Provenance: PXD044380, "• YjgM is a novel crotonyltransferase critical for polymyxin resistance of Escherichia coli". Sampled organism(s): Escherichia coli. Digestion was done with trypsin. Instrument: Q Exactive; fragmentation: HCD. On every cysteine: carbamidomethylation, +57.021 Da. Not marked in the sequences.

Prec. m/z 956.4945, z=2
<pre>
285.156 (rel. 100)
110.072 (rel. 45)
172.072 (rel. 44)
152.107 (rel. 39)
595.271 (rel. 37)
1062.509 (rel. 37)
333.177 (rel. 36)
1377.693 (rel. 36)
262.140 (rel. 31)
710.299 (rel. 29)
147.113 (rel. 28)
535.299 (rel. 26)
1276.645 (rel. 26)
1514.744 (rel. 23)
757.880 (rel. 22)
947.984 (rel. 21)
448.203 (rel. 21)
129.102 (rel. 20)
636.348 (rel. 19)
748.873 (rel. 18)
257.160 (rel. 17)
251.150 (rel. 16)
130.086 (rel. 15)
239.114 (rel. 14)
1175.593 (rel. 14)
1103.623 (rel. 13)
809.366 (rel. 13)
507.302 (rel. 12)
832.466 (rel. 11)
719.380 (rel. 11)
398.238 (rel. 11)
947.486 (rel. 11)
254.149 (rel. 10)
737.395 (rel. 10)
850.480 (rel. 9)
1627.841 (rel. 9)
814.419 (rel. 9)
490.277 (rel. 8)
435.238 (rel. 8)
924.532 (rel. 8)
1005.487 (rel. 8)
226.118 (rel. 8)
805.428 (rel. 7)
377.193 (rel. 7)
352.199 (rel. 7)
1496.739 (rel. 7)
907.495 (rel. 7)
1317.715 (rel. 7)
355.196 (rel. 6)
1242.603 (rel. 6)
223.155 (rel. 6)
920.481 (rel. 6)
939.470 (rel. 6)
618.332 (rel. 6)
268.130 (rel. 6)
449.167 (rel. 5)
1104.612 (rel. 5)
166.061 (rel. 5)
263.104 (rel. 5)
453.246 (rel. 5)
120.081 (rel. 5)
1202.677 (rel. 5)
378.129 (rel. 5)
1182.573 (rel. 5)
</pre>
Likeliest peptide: NGIIHTTIGK[Crotonyl]VDFDADK
Certainty: firm, 99%
PTMs: crotonylation on K10
Elemental formula: C85H134N22O28
Calculated mass: 1910.9738 Da
Precursor error: +0.3 ppm
Share of listed intensity explained: 87%
Backbone bonds with an ion: 15 of 16
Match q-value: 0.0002
Protein match: Large ribosomal subunit protein uL1 (rplA, P0A7L2)
Position in protein: 168-184
Taxon: Escherichia coli
Precursor neutral mass: 1910.974 Da
Order taken from the database: N1-G2
Assigned peaks: b3 at 285.156, imm H at 110.072, b2 at 172.072, y5 at 595.271, y9 at 1062.509, y3 at 333.177, y12 at 1377.693, y2 at 262.140, y6 at 710.299, y1 at 147.113, b5 at 535.299, y11 at 1276.645, y13 at 1514.744, y13++ at 757.880, precursor-NH3++ at 947.984, y4 at 448.203, y1-H2O at 129.102, b6 at 636.348, y13-H2O++ at 748.873, a3 at 257.160, internal IH at 251.150, y1-NH3 at 130.086, internal HT at 239.114, y10 at 1175.593, b10 at 1103.623, y7 at 809.366, a5 at 507.302, b8-H2O at 832.466, b7-H2O at 719.380, b4 at 398.238, precursor-H2O++ at 947.486, internal GK[Crotonyl] at 254.149, b7 at 737.395, b8 at 850.480, y14 at 1627.841, y14++ at 814.419, y8 at 1005.487, internal IHT at 352.199, y13-H2O at 1496.739, b9 at 907.495, b12 at 1317.715, internal IH-CO at 223.155, b6-H2O at 618.332, b3-NH3 at 268.130, internal DFDA at 449.167, internal DF at 263.104, internal IHTT at 453.246, imm F at 120.081, internal DFD at 378.129